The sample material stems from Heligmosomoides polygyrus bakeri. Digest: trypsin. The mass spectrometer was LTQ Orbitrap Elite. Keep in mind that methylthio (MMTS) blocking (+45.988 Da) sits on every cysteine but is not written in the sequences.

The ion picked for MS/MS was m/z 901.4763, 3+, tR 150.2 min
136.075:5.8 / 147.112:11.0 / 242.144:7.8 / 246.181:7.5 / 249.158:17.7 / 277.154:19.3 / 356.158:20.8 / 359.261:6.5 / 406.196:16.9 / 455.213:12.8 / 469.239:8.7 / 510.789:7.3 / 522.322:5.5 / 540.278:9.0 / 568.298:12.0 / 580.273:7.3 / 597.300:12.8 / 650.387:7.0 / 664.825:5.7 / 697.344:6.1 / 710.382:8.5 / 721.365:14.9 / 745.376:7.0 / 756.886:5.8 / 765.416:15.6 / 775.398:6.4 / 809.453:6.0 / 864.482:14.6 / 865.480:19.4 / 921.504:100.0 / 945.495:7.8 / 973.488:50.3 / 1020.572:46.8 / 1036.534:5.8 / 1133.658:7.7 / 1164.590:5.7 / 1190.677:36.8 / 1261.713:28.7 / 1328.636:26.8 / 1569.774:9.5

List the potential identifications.
YIEPIEDIPSGNIAGLVGVDQYLVK
Conf.: 90%
Runners-up: none close

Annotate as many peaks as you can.
imm(Y) (136.08), y1 (147.11), y2 (246.18), a2 (249.16), b2 (277.15), internal-PSGN (356.16), b3 (406.20), internal-PIED (455.21), internal-PSGNI (469.24), y9^2 (510.79), internal-PSGNIA (540.28), internal-PIEDI (568.30), y5 (650.39), b6 (745.38), y6 (765.42), y7 (864.48), y17^2 (865.48), y8 (921.50), a8 (945.50), b8 (973.49), y9 (1020.57), y10 (1133.66), y11 (1190.68), y12 (1261.71), b12 (1328.64), b15 (1569.77)

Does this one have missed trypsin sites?
Zero.

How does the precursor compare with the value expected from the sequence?
theoretical_mz=901.4811; error=-5.3 ppm.

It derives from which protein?
Tr-type G domain-containing protein (HPBE_LOCUS10213, A0A183FR02), residues 451 to 475.